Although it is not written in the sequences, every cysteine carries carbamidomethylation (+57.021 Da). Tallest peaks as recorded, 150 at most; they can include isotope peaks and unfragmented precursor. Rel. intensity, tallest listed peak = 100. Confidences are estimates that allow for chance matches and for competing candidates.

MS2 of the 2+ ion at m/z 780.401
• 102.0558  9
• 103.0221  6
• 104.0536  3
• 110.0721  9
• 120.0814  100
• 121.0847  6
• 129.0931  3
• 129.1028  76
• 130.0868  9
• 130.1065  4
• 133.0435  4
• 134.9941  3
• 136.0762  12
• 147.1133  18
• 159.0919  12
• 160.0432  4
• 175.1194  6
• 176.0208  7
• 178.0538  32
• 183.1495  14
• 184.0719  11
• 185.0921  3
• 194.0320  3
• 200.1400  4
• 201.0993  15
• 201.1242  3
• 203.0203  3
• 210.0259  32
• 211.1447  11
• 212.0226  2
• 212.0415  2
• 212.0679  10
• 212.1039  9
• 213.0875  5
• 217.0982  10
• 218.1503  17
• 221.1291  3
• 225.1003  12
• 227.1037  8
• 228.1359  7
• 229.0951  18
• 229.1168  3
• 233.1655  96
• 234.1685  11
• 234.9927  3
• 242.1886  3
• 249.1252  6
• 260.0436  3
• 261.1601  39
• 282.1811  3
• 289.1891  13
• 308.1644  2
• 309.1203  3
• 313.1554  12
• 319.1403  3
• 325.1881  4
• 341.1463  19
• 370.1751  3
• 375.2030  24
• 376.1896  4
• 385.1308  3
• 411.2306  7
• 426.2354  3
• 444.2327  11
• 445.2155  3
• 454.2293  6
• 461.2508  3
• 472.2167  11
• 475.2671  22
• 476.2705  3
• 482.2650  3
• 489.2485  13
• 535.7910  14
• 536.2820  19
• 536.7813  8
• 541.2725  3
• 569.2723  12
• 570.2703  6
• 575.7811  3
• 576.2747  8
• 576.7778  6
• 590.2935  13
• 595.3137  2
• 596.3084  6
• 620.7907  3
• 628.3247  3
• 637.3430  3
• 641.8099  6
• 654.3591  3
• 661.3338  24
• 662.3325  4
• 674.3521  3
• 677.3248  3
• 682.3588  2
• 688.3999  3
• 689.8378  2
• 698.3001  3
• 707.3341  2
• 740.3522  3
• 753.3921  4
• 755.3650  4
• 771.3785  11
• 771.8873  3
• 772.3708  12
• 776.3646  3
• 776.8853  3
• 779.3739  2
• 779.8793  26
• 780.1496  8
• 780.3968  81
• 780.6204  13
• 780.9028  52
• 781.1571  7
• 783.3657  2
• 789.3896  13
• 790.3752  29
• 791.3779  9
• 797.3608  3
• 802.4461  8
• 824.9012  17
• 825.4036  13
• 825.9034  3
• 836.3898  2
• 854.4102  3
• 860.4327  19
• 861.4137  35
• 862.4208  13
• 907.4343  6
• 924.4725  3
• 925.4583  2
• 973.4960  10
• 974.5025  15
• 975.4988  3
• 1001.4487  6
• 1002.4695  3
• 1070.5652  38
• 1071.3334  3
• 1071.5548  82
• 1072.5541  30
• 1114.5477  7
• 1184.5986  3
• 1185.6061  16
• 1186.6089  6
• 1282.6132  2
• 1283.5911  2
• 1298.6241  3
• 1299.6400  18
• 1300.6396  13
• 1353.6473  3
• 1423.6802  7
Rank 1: FINNPLAQ(deam)ADWAAK (95%) or FINN(deam)PLAQADWAAK (5%)
Mods: deamidation on Q8
Theoretical neutral mass: 1558.7780 Da
Bond coverage: 12 of 13
Protein: Myosin-9 (MYH9, P35579)
Protein positions: 16-29
Organism: Homo sapiens
Observed mass: 1558.787 Da
Residues the ladder does not order: F1-I2
Identified fragments (top candidate):
  120.0814 imm F
  121.0847 imm F M+1
  129.1028 y1-H2O
  130.0868 y1-NH3
  130.1065 y1-H2O M+1
  147.1133 y1
  159.0919 imm W
  183.1495 int PL-CO
  200.1400 y2-H2O
  201.0993 int NN-CO
  201.1242 y2-NH3
  211.1447 int PL
  212.1039 int NP
  218.1503 y2
  228.1359 int IN
  229.0951 int NN
  233.1655 a2
  234.1685 a2 M+1
  261.1601 b2
  282.1811 int PLA
  289.1891 y3
  325.1881 int NPL
  375.2030 b3
  461.2508 a4
  472.2167 b4-NH3
  475.2671 y4
  476.2705 y4 M+1
  482.2650 int PLAQ(deam)A
  489.2485 b4
  536.2820 y10++
  536.7813 y10++ M+1
  569.2723 b5-NH3
  570.2703 b5-NH3 M+1
  590.2935 y5
  641.8099 y12-NH3++
  661.3338 y6
  662.3325 y6 M+1
  682.3588 b6-NH3
  753.3921 b7-NH3
  772.3708 y7-H2O
  780.3968 precursor++
  780.9028 precursor++ M+1
  790.3752 y7
  791.3779 y7 M+1
  861.4137 y8
  862.4208 y8 M+1
  974.5025 y9
  975.4988 y9 M+1
  1071.5548 y10
  1072.5541 y10 M+1
  1185.6061 y11
  1186.6089 y11 M+1
  1282.6132 y12-NH3
  1299.6400 y12
  1300.6396 y12 M+1

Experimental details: This sample is of Homo sapiens origin. Sample details: strain: HUVEC; material: endothelial cell lysate immunoprecipitate; treatment: VEGF; time: 30 min; extract: control IP (mouse IgG); method: nanoLC-MS/MS Q Exactive, label-free DDA. The spectra were recorded with HCD fragmentation.